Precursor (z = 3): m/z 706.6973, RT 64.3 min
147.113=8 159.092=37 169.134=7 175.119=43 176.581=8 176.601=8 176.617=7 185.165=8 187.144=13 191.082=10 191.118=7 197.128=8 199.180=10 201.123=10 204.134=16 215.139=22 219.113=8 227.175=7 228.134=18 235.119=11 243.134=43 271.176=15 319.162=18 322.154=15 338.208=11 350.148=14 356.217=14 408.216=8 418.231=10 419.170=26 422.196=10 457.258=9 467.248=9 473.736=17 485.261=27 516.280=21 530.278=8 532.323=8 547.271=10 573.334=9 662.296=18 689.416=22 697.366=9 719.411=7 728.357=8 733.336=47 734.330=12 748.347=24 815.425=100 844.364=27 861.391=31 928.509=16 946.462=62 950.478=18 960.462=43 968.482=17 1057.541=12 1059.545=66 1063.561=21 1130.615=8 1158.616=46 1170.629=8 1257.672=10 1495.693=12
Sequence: FALDRVEDIVVQADEVDGK
P(correct): 0.99
Close rivals: none close
Mass error: +2.8 ppm
Matched intensity: 40%
Neutral mass: 2117.070 Da
Fragment matches: 147.113 is y1 | 191.118 is a2 | 204.134 is y2 | 219.113 is b2 | 319.162 is y3 | 418.231 is y4 | 422.196 is y8-H2O++ | 473.736 is b8++ | 530.278 is b9++ | 547.271 is y5 | 662.296 is y6 | 733.336 is y7 | 844.364 is y8-NH3 | 861.391 is y8 | 946.462 is b8 | 950.478 is y17++ | 960.462 is y9 | 1059.545 is b9 | 1130.615 is a10 | 1158.616 is b10 | 1257.672 is b11

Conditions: Species sampled: Psylliodes chrysocephalus. Recorded for this sample: material: whole body, adult females (pool of 4). Proteins were proteolysed with trypsin. The instrument in this experiment was Q Exactive; ions were fragmented by HCD.